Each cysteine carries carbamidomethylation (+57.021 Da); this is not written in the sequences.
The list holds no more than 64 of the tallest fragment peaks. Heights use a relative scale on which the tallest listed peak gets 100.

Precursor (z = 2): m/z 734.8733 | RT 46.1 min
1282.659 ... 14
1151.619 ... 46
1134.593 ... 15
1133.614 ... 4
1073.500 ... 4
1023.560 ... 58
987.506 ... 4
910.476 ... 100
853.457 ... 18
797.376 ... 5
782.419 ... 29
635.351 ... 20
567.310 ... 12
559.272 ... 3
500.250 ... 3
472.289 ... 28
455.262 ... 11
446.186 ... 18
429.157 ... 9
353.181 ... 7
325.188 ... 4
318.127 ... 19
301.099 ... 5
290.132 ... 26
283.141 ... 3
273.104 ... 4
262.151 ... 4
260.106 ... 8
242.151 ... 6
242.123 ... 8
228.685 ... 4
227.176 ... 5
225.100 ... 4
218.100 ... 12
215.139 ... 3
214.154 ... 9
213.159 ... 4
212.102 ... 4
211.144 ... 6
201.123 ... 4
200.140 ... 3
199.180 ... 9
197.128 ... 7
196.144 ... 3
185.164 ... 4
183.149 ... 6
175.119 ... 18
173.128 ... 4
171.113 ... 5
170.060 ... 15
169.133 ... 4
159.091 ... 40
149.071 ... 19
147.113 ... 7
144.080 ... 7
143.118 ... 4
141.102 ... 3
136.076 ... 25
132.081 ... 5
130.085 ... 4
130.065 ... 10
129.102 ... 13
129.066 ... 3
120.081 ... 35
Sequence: WMQLGAFYPLSR
Posterior probability: 0.99
Modifications: none
Elemental formula: C70H101N17O16S
Precursor error: -0.8 ppm
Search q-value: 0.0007
Measured neutral mass: 1467.732 Da
Order taken from the database: P9-L10
Fragment ions: 120.081 = Imm-F, 129.066 = int GA, 136.076 = Imm-Y, 143.118 = int LG-CO, 159.091 = Imm-W, 171.113 = int LG, 173.128 = int LS-CO, 175.119 = y1, 183.149 = int PL-CO, 201.123 = int LS, 211.144 = int PL, 214.154 = int QL-CO, 242.151 = int QL, 260.106 = int MQ, 262.151 = y2, 290.132 = a2, 318.127 = b2, 429.157 = b3-NH3, 446.186 = b3, 455.262 = y4-NH3, 472.289 = y4, 559.272 = b4, 567.310 = y10-H2O^2+, 635.351 = y5, 782.419 = y6, 853.457 = y7, 910.476 = y8, 1023.560 = y9, 1133.614 = y10-H2O, 1134.593 = y10-NH3, 1151.619 = y10, 1282.659 = y11

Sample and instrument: Peptides were generated by digestion with trypsin. MS2 spectra: HCD, acquired on Q Exactive HF.